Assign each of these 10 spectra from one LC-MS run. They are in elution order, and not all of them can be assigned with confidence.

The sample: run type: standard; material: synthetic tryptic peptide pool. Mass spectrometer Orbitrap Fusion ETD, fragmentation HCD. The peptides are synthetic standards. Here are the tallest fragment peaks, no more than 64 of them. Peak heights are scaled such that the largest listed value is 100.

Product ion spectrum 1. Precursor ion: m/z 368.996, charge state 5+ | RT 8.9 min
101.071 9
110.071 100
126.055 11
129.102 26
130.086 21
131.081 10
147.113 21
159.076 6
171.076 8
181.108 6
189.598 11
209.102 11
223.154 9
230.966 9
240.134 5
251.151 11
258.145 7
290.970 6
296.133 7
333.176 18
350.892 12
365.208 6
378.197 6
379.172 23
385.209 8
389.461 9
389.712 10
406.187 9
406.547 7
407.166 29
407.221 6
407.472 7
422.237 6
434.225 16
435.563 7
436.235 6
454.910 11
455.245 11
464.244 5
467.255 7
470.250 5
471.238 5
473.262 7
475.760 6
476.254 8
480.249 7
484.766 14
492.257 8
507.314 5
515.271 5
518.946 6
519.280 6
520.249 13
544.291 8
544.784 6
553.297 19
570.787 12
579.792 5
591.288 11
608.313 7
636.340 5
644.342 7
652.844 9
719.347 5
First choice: QSAHLAQHQRIHTGEK, probability 0.99
Peak labels:
101.071 9 a1
110.071 100 imm(H)
126.055 11 n/a
129.102 26 y1-18
130.086 21 y1-17
131.081 10 SA-28 internal
147.113 21 y1
159.076 6 SA internal
171.076 8 n/a
181.108 6 n/a
189.598 11 n/a
209.102 11 y4-17(2+)
223.154 9 HL-28 internal
230.966 9 n/a
240.134 5 n/a
251.151 11 HL internal
258.145 7 y2-18
290.970 6 n/a
296.133 7 SAH internal
333.176 18 y3
350.892 12 n/a
365.208 6 n/a
378.197 6 n/a
379.172 23 n/a
385.209 8 n/a
389.461 9 n/a
389.712 10 n/a
406.187 9 b4-18
406.547 7 n/a
407.166 29 b4-17
407.221 6 n/a
407.472 7 n/a
422.237 6 n/a
434.225 16 y4
435.563 7 y11(3+)
436.235 6 n/a
454.910 11 n/a
455.245 11 n/a
464.244 5 n/a
467.255 7 n/a
470.250 5 n/a
471.238 5 n/a
473.262 7 y12(3+)
475.760 6 y8-18(2+)
476.254 8 y8-17(2+)
480.249 7 n/a
484.766 14 y8(2+)
492.257 8 n/a
507.314 5 n/a
515.271 5 n/a
518.946 6 y13(3+)
519.280 6 y13(3+)+i
520.249 13 b5-17
544.291 8 y9-18(2+)
544.784 6 y9-17(2+)
553.297 19 y9(2+)
570.787 12 b10-17(2+)
579.792 5 n/a
591.288 11 b6-17
608.313 7 b6
636.340 5 n/a
644.342 7 n/a
652.844 9 y11(2+)
719.347 5 b7-17

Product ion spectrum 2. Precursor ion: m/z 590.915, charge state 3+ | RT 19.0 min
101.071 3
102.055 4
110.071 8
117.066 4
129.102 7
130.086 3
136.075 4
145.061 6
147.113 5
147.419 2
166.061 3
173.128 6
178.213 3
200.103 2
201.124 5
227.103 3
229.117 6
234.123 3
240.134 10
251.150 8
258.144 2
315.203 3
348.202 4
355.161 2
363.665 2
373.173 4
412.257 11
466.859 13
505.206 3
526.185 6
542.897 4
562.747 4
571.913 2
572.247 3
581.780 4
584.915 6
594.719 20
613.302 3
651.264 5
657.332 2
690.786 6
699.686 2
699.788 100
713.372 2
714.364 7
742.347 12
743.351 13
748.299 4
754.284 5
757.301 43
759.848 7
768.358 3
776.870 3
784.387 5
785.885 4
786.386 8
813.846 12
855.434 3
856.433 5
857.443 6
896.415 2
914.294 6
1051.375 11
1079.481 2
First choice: GSLDPLHHC(cam)GTC(cam)C(cam)EK, probability 0.99
Peak labels:
101.071 3 n/a
102.055 4 imm(E)
110.071 8 imm(H)
117.066 4 a2
129.102 7 y1-18
130.086 3 y1-17
136.075 4 n/a
145.061 6 b2
147.113 5 y1
147.419 2 n/a
166.061 3 n/a
173.128 6 SL-28 internal
178.213 3 n/a
200.103 2 n/a
201.124 5 SL internal
227.103 3 n/a
229.117 6 LD internal
234.123 3 n/a
240.134 10 b3-18
251.150 8 LH internal
258.144 2 b3
315.203 3 n/a
348.202 4 PLH internal
355.161 2 b4-18
363.665 2 n/a
373.173 4 b4
412.257 11 n/a
466.859 13 n/a
505.206 3 y12(3+)
526.185 6 y8(2+)
542.897 4 y13(3+)
562.747 4 n/a
571.913 2 y14(3+)
572.247 3 y14(3+)+i
581.780 4 n/a
584.915 6 p-18(3+)
594.719 20 y9(2+)
613.302 3 n/a
651.264 5 y10(2+)
657.332 2 n/a
690.786 6 y11-18(2+)
699.686 2 n/a
699.788 100 y11(2+)
713.372 2 n/a
714.364 7 n/a
742.347 12 n/a
743.351 13 n/a
748.299 4 b13(2+)
754.284 5 y6
757.301 43 y12(2+)
759.848 7 n/a
768.358 3 n/a
776.870 3 n/a
784.387 5 n/a
785.885 4 n/a
786.386 8 n/a
813.846 12 y13(2+)
855.434 3 n/a
856.433 5 n/a
857.443 6 n/a
896.415 2 n/a
914.294 6 n/a
1051.375 11 y8
1079.481 2 n/a

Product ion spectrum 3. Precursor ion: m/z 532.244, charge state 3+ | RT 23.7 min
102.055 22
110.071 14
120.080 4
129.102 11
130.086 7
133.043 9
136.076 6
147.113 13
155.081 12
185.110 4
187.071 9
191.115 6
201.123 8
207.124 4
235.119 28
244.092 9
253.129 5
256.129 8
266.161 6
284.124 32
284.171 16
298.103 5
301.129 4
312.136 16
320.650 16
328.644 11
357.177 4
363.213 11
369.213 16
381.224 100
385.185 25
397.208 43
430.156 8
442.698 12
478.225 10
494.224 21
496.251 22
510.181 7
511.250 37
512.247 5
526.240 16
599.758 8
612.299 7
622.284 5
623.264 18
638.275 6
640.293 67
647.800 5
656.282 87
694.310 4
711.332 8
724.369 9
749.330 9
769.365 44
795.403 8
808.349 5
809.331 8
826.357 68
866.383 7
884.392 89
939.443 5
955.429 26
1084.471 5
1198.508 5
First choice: PGEKGENGDVGPMGPPG, probability 0.35
Peak labels:
102.055 22 imm(E)
110.071 14 n/a
120.080 4 n/a
129.102 11 n/a
130.086 7 n/a
133.043 9 n/a
136.076 6 n/a
147.113 13 n/a
155.081 12 b2
185.110 4 n/a
187.071 9 GE internal
191.115 6 n/a
201.123 8 n/a
207.124 4 n/a
235.119 28 b5(2+)
244.092 9 EN internal
253.129 5 n/a
256.129 8 a3
266.161 6 n/a
284.124 32 b3
284.171 16 n/a
298.103 5 n/a
301.129 4 n/a
312.136 16 n/a
320.650 16 n/a
328.644 11 n/a
357.177 4 n/a
363.213 11 n/a
369.213 16 n/a
381.224 100 n/a
385.185 25 b8(2+)
397.208 43 n/a
430.156 8 n/a
442.698 12 b9(2+)
478.225 10 n/a
494.224 21 n/a
496.251 22 n/a
510.181 7 n/a
511.250 37 n/a
512.247 5 n/a
526.240 16 p-18(3+)
599.758 8 n/a
612.299 7 y7
622.284 5 n/a
623.264 18 n/a
638.275 6 n/a
640.293 67 n/a
647.800 5 y14-17(2+)
656.282 87 y14(2+)
694.310 4 b7-18
711.332 8 y8
724.369 9 n/a
749.330 9 y16(2+)
769.365 44 b8
795.403 8 n/a
808.349 5 y9-18
809.331 8 n/a
826.357 68 y9
866.383 7 b9-18
884.392 89 b9
939.443 5 n/a
955.429 26 n/a
1084.471 5 n/a
1198.508 5 n/a

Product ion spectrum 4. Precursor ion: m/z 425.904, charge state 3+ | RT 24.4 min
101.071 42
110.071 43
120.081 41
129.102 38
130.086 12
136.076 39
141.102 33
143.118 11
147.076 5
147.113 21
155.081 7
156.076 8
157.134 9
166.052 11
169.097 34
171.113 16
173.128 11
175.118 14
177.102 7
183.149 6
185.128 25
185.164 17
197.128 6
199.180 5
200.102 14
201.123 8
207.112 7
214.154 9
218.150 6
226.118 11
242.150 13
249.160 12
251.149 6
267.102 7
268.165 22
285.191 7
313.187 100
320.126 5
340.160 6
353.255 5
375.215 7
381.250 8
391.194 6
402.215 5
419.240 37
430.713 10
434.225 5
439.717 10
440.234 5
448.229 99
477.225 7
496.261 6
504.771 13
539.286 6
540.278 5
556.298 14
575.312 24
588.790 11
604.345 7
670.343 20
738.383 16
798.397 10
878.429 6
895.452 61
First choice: PAVIPQNHPFR, probability 0.99
Peak labels:
101.071 42 imm(Q)
110.071 43 imm(H)
120.081 41 imm(F)
129.102 38 n/a
130.086 12 n/a
136.076 39 n/a
141.102 33 a2
143.118 11 AV-28 internal
147.076 5 n/a
147.113 21 n/a
155.081 7 n/a
156.076 8 n/a
157.134 9 n/a
166.052 11 n/a
169.097 34 b2
171.113 16 AV internal
173.128 11 n/a
175.118 14 y1
177.102 7 n/a
183.149 6 n/a
185.128 25 n/a
185.164 17 n/a
197.128 6 n/a
199.180 5 n/a
200.102 14 n/a
201.123 8 n/a
207.112 7 n/a
214.154 9 n/a
218.150 6 n/a
226.118 11 PQ internal
242.150 13 n/a
249.160 12 n/a
251.149 6 n/a
267.102 7 n/a
268.165 22 b3
285.191 7 n/a
313.187 100 n/a
320.126 5 n/a
340.160 6 PQN internal
353.255 5 a4
375.215 7 n/a
381.250 8 b4
391.194 6 y6-17(2+)
402.215 5 y3-17
419.240 37 y3
430.713 10 n/a
434.225 5 n/a
439.717 10 y7-17(2+)
440.234 5 n/a
448.229 99 y7(2+)
477.225 7 PQNH internal
496.261 6 y8-17(2+)
504.771 13 y8(2+)
539.286 6 n/a
540.278 5 n/a
556.298 14 y4
575.312 24 n/a
588.790 11 n/a
604.345 7 n/a
670.343 20 y5
738.383 16 n/a
798.397 10 y6
878.429 6 y7-17
895.452 61 y7

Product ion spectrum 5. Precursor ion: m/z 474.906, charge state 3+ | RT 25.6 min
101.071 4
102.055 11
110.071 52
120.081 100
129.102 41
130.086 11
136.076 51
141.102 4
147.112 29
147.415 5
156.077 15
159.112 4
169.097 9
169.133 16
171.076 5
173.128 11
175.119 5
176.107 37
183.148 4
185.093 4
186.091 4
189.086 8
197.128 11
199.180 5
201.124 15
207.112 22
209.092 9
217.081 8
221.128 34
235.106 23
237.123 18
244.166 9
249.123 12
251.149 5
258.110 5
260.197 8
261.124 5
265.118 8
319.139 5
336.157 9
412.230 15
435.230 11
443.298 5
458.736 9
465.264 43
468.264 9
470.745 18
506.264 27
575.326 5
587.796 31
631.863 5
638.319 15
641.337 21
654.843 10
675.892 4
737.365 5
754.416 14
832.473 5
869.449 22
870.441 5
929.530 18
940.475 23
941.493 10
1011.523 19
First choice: FTYAADLTQHQK, probability 0.99
Peak labels:
101.071 4 imm(Q)
102.055 11 n/a
110.071 52 imm(H)
120.081 100 imm(F)
129.102 41 y1-18
130.086 11 y1-17
136.076 51 imm(Y)
141.102 4 n/a
147.112 29 y1
147.415 5 n/a
156.077 15 n/a
159.112 4 n/a
169.097 9 n/a
169.133 16 n/a
171.076 5 n/a
173.128 11 n/a
175.119 5 n/a
176.107 37 n/a
183.148 4 n/a
185.093 4 n/a
186.091 4 n/a
189.086 8 n/a
197.128 11 n/a
199.180 5 n/a
201.124 15 n/a
207.112 22 YA-28 internal
209.092 9 n/a
217.081 8 n/a
221.128 34 a2
235.106 23 YA internal
237.123 18 TY-28 internal
244.166 9 n/a
249.123 12 b2
251.149 5 n/a
258.110 5 AAD internal
260.197 8 n/a
261.124 5 n/a
265.118 8 TY internal
319.139 5 n/a
336.157 9 TYA internal
412.230 15 y3
435.230 11 y7(2+)
443.298 5 n/a
458.736 9 n/a
465.264 43 n/a
468.264 9 n/a
470.745 18 y8(2+)
506.264 27 y9(2+)
575.326 5 n/a
587.796 31 y10(2+)
631.863 5 n/a
638.319 15 y11(2+)
641.337 21 y5
654.843 10 n/a
675.892 4 n/a
737.365 5 n/a
754.416 14 y6
832.473 5 n/a
869.449 22 y7
870.441 5 y7+i
929.530 18 n/a
940.475 23 y8
941.493 10 y8+i
1011.523 19 y9

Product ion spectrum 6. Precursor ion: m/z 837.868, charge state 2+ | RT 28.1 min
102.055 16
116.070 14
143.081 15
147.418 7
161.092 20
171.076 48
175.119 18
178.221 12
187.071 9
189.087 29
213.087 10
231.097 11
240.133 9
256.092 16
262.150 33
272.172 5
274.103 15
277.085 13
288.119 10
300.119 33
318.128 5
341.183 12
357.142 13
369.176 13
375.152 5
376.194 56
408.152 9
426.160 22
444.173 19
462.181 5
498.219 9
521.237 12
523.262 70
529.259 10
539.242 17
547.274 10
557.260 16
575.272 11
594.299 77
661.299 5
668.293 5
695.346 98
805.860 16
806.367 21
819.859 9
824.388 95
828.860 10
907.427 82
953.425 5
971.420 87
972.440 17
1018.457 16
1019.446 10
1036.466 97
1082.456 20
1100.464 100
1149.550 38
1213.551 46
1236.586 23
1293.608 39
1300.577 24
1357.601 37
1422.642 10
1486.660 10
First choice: STEGSLEM(ox)ETAFNSR, probability 0.99
Peak labels:
102.055 16 imm(E)
116.070 14 n/a
143.081 15 n/a
147.418 7 n/a
161.092 20 a2
171.076 48 b2-18
175.119 18 y1
178.221 12 n/a
187.071 9 EG internal
189.087 29 b2
213.087 10 TE-18 internal
231.097 11 TE internal
240.133 9 n/a
256.092 16 EGS-18 internal
262.150 33 y2
272.172 5 n/a
274.103 15 EGS internal
277.085 13 EM(ox) internal
288.119 10 TEG internal
300.119 33 b3-18
318.128 5 b3
341.183 12 n/a
357.142 13 b4-18
369.176 13 n/a
375.152 5 b4
376.194 56 y3
408.152 9 n/a
426.160 22 n/a
444.173 19 b5-18
462.181 5 b5
498.219 9 n/a
521.237 12 n/a
523.262 70 y4
529.259 10 n/a
539.242 17 n/a
547.274 10 a6
557.260 16 b6-18
575.272 11 b6
594.299 77 y5
661.299 5 n/a
668.293 5 n/a
695.346 98 y6
805.860 16 p-64(2+)
806.367 21 p-64(2+)+i
819.859 9 n/a
824.388 95 y7
828.860 10 p-18(2+)
907.427 82 y8-64
953.425 5 n/a
971.420 87 y8
972.440 17 n/a
1018.457 16 n/a
1019.446 10 n/a
1036.466 97 y9-64
1082.456 20 y9-18
1100.464 100 y9
1149.550 38 y10-64
1213.551 46 y10
1236.586 23 y11-64
1293.608 39 y12-64
1300.577 24 y11
1357.601 37 y12
1422.642 10 y13-64
1486.660 10 n/a

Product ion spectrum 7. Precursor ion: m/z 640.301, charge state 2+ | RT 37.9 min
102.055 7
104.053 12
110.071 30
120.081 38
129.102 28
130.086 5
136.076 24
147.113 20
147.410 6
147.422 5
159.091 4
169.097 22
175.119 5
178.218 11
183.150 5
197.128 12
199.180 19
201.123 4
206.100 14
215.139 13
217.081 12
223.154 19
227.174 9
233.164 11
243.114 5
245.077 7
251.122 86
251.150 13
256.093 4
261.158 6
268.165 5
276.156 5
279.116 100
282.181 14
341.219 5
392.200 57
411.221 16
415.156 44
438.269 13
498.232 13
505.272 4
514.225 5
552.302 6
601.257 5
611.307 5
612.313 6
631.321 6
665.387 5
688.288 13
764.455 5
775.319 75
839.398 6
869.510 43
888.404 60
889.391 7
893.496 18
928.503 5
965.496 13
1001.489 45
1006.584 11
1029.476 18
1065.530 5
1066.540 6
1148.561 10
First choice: MFLISSSVHGSD, probability 0.99
Peak labels:
102.055 7 n/a
104.053 12 imm(M)
110.071 30 imm(H)
120.081 38 imm(F)
129.102 28 n/a
130.086 5 n/a
136.076 24 n/a
147.113 20 n/a
147.410 6 n/a
147.422 5 n/a
159.091 4 n/a
169.097 22 n/a
175.119 5 n/a
178.218 11 n/a
183.150 5 n/a
197.128 12 n/a
199.180 19 LI-28 internal
201.123 4 IS internal
206.100 14 n/a
215.139 13 n/a
217.081 12 n/a
223.154 19 n/a
227.174 9 LI internal
233.164 11 FL-28 internal
243.114 5 n/a
245.077 7 n/a
251.122 86 a2
251.150 13 n/a
256.093 4 n/a
261.158 6 FL internal
268.165 5 n/a
276.156 5 n/a
279.116 100 b2
282.181 14 n/a
341.219 5 n/a
392.200 57 b3
411.221 16 n/a
415.156 44 y4
438.269 13 n/a
498.232 13 n/a
505.272 4 n/a
514.225 5 y5
552.302 6 n/a
601.257 5 y6
611.307 5 n/a
612.313 6 n/a
631.321 6 n/a
665.387 5 n/a
688.288 13 y7
764.455 5 n/a
775.319 75 y8
839.398 6 n/a
869.510 43 n/a
888.404 60 y9
889.391 7 n/a
893.496 18 n/a
928.503 5 n/a
965.496 13 n/a
1001.489 45 y10
1006.584 11 n/a
1029.476 18 n/a
1065.530 5 n/a
1066.540 6 n/a
1148.561 10 y11

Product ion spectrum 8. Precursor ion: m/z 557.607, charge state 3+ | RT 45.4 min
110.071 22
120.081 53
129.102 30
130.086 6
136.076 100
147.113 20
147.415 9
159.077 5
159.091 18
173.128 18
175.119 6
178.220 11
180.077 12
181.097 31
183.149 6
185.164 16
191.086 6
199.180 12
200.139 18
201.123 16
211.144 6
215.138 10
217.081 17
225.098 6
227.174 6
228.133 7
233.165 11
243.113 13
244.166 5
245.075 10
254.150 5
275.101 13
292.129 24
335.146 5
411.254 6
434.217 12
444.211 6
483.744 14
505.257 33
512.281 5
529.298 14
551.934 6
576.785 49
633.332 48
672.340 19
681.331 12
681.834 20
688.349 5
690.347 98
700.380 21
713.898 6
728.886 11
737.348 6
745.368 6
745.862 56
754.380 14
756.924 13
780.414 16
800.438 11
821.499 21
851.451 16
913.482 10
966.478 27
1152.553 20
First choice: YQNLWDAFKAVC(cam)R, probability 0.99
Peak labels:
110.071 22 n/a
120.081 53 imm(F)
129.102 30 n/a
130.086 6 n/a
136.076 100 imm(Y)
147.113 20 n/a
147.415 9 n/a
159.077 5 n/a
159.091 18 imm(W)
173.128 18 n/a
175.119 6 y1
178.220 11 n/a
180.077 12 n/a
181.097 31 n/a
183.149 6 n/a
185.164 16 n/a
191.086 6 n/a
199.180 12 n/a
200.139 18 KA internal
201.123 16 n/a
211.144 6 n/a
215.138 10 n/a
217.081 17 n/a
225.098 6 n/a
227.174 6 n/a
228.133 7 NL internal
233.165 11 n/a
243.113 13 QN internal
244.166 5 n/a
245.075 10 n/a
254.150 5 n/a
275.101 13 b2-17
292.129 24 b2
335.146 5 y2
411.254 6 n/a
434.217 12 y3
444.211 6 n/a
483.744 14 y8(2+)
505.257 33 y4
512.281 5 n/a
529.298 14 n/a
551.934 6 p-17(3+)
576.785 49 y9(2+)
633.332 48 n/a
672.340 19 n/a
681.331 12 y11-18(2+)
681.834 20 y11-17(2+)
688.349 5 n/a
690.347 98 y11(2+)
700.380 21 n/a
713.898 6 n/a
728.886 11 n/a
737.348 6 n/a
745.368 6 y12-18(2+)
745.862 56 y12-17(2+)
754.380 14 y12(2+)
756.924 13 n/a
780.414 16 y6
800.438 11 n/a
821.499 21 n/a
851.451 16 y7
913.482 10 n/a
966.478 27 y8
1152.553 20 y9

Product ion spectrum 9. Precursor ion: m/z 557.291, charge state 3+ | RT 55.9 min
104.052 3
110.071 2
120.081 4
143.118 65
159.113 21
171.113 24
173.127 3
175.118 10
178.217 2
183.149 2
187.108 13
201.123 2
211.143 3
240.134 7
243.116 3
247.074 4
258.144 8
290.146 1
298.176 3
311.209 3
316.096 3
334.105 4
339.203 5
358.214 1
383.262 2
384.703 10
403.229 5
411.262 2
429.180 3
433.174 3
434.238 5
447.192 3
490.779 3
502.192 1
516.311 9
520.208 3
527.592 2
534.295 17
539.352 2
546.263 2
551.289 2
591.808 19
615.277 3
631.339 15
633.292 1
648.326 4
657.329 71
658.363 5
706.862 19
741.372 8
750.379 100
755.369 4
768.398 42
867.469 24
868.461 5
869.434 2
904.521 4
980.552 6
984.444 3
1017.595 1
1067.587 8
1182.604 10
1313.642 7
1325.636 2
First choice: AVSVMDSLVHDILDR, probability 0.99
Peak labels:
104.052 3 imm(M)
110.071 2 imm(H)
120.081 4 n/a
143.118 65 a2
159.113 21 VS-28 internal
171.113 24 b2
173.127 3 SL-28 internal
175.118 10 y1
178.217 2 n/a
183.149 2 n/a
187.108 13 VS internal
201.123 2 SL internal
211.143 3 n/a
240.134 7 b3-18
243.116 3 n/a
247.074 4 MD internal
258.144 8 b3
290.146 1 y2
298.176 3 n/a
311.209 3 n/a
316.096 3 MDS-18 internal
334.105 4 MDS internal
339.203 5 b4-18
358.214 1 n/a
383.262 2 n/a
384.703 10 y6(2+)
403.229 5 y3
411.262 2 n/a
429.180 3 n/a
433.174 3 SVMD internal
434.238 5 y7(2+)
447.192 3 MDSL internal
490.779 3 y8(2+)
502.192 1 n/a
516.311 9 y4
520.208 3 n/a
527.592 2 n/a
534.295 17 y9(2+)
539.352 2 n/a
546.263 2 n/a
551.289 2 p-18(3+)
591.808 19 y10(2+)
615.277 3 n/a
631.339 15 y5
633.292 1 n/a
648.326 4 y11-18(2+)
657.329 71 y11(2+)
658.363 5 n/a
706.862 19 y12(2+)
741.372 8 y13-18(2+)
750.379 100 y13(2+)
755.369 4 n/a
768.398 42 y6
867.469 24 y7
868.461 5 y7+i
869.434 2 n/a
904.521 4 n/a
980.552 6 y8
984.444 3 n/a
1017.595 1 n/a
1067.587 8 y9
1182.604 10 y10
1313.642 7 y11
1325.636 2 n/a

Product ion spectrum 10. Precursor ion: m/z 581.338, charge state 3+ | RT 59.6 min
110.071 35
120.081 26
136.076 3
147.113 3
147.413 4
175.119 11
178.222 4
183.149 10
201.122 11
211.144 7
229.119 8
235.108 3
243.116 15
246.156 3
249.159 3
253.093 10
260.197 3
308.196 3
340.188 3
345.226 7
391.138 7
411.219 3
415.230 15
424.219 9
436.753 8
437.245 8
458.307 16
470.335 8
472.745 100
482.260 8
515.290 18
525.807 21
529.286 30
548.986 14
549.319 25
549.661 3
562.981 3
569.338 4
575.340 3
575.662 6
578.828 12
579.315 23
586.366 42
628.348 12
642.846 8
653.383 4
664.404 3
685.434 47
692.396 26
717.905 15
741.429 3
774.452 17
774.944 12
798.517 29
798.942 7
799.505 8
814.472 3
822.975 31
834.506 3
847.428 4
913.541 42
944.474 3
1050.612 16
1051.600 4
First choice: PPLEAAIHDIVQLVAR, probability 0.99
Peak labels:
110.071 35 imm(H)
120.081 26 n/a
136.076 3 n/a
147.113 3 n/a
147.413 4 n/a
175.119 11 y1
178.222 4 n/a
183.149 10 PL-28 internal
201.122 11 DI-28 internal
211.144 7 PL internal
229.119 8 DI internal
235.108 3 n/a
243.116 15 n/a
246.156 3 y2
249.159 3 n/a
253.093 10 HD internal
260.197 3 n/a
308.196 3 b3
340.188 3 PLE internal
345.226 7 y3
391.138 7 n/a
411.219 3 PLEA internal
415.230 15 b8(2+)
424.219 9 n/a
436.753 8 n/a
437.245 8 b4
458.307 16 y4
470.335 8 n/a
472.745 100 b9(2+)
482.260 8 PLEAA internal
515.290 18 n/a
525.807 21 y9(2+)
529.286 30 b10(2+)
548.986 14 y15(3+)
549.319 25 y15(3+)+i
549.661 3 y15(3+)+2i
562.981 3 n/a
569.338 4 y5-17
575.340 3 p-18(3+)
575.662 6 p-17(3+)
578.828 12 b11(2+)
579.315 23 b6
586.366 42 y5
628.348 12 n/a
642.846 8 b12(2+)
653.383 4 y12(2+)
664.404 3 a7
685.434 47 y6
692.396 26 b7
717.905 15 y13(2+)
741.429 3 n/a
774.452 17 y14(2+)
774.944 12 y14(2+)+i
798.517 29 y7
798.942 7 n/a
799.505 8 n/a
814.472 3 y15-17(2+)
822.975 31 y15(2+)
834.506 3 n/a
847.428 4 n/a
913.541 42 y8
944.474 3 b9
1050.612 16 y9
1051.600 4 y9+i